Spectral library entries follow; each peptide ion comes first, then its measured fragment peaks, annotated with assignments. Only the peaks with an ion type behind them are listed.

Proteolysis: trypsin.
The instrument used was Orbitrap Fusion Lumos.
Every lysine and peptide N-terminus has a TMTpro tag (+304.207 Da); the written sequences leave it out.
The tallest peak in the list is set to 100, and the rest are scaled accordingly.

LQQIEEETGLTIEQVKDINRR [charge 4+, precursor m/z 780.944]
175.118 | 15% [y1]
279.676 | 31% [y4 2+]
418.298 | 48% [b1]
546.357 | 58% [b2]
558.345 | 22% [y4]
646.418 | 8% [a3]
649.713 | 9% [y14 3+]
674.415 | 100% [b3]
776.690 | 21% [precursor-NH3 4+]
776.936 | 18% [precursor-NH3 4+ isotope]
787.498 | 29% [b4]
787.965 | 11% [y10 2+]
829.982 | 9% [y11-NH3 2+]
838.490 | 20% [y11 2+]
923.542 | 32% [y13 2+]
974.067 | 44% [y14 2+]
1038.588 | 30% [y15 2+]
1045.583 | 8% [b6]
1094.600 | 16% [y16-NH3 2+]
1103.109 | 45% [y16 2+]
1158.625 | 18% [y17-H2O 2+]
1167.630 | 47% [y17 2+]
1224.171 | 13% [y18 2+]
1224.676 | 22% [y18 2+ isotope]
Certainty: very high, 99%

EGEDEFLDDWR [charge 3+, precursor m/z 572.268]
120.081 | 48% [immonium F]
159.092 | 6% [immonium W]
175.119 | 7% [y1]
305.214 | 9% [cleaved tag]
344.171 | 7% [y2-NH3]
361.198 | 100% [y2]
434.257 | 25% [b1]
476.225 | 14% [y3]
491.278 | 17% [b2]
591.251 | 40% [y4]
592.326 | 8% [a3]
620.322 | 23% [b3]
704.335 | 40% [y5]
735.347 | 54% [b4]
836.389 | 12% [a5]
851.403 | 18% [y6]
864.389 | 54% [b5]
980.443 | 4% [y7]
983.469 | 5% [a6]
1011.457 | 8% [b6]
Certainty: very high, 99%

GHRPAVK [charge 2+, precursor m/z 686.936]
305.214 | 7% [cleaved tag]
362.235 | 5% [b1]
451.321 | 19% [y1]
461.781 | 5% [b6 2+]
499.293 | 8% [b2]
638.368 | 13% [b3-NH3]
655.397 | 33% [b3]
677.935 | 8% [precursor-H2O 2+]
678.424 | 100% [precursor-NH3 2+]
718.478 | 39% [y4]
894.558 | 18% [a6]
905.524 | 5% [b6-NH3]
922.553 | 17% [b6]
Certainty: high, 90%